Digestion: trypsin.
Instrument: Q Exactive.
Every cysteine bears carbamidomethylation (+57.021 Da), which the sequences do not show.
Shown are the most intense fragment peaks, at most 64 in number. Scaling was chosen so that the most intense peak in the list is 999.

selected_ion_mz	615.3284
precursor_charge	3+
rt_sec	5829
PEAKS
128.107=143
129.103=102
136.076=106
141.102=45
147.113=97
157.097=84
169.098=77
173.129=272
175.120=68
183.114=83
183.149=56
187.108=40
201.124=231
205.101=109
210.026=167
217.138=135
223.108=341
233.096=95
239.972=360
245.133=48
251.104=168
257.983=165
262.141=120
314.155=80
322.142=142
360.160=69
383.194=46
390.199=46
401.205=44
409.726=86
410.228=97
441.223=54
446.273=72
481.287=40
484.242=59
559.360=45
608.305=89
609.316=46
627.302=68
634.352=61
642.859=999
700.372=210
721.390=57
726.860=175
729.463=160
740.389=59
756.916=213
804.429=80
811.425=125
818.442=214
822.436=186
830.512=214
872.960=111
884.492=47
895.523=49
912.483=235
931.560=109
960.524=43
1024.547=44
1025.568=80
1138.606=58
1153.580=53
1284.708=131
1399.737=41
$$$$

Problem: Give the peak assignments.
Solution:
147.113	y1 +K
262.141	y2 +D
390.199	y3 +Q
804.429	y7
960.524	y8 +R
1284.708	y11 +PNI
642.859	y11 2+
1399.737	y12 +D
700.372	y12 2+
756.916	y13 2+ +L
822.436	y14 2+ +M
872.960	y15 2+ +T
201.124	b2 +VT
129.103	y1-H2O
634.352	y11-NH3 2+
183.114	b2-H2O
314.155	b3-H2O
173.129	a2
360.160	int. MLD
481.287	int. PNIR

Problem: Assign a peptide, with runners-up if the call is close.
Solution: VTMLDPNIRPGFIQDK
Probability: 0.99
Probably co-isolated: ADLTTLGIAVTR, 2+, precursor 615.86. Ions: y1 175.120, b4 401.205, y4 446.273, y5 559.360, y7 729.463, y8 830.512, y9 931.560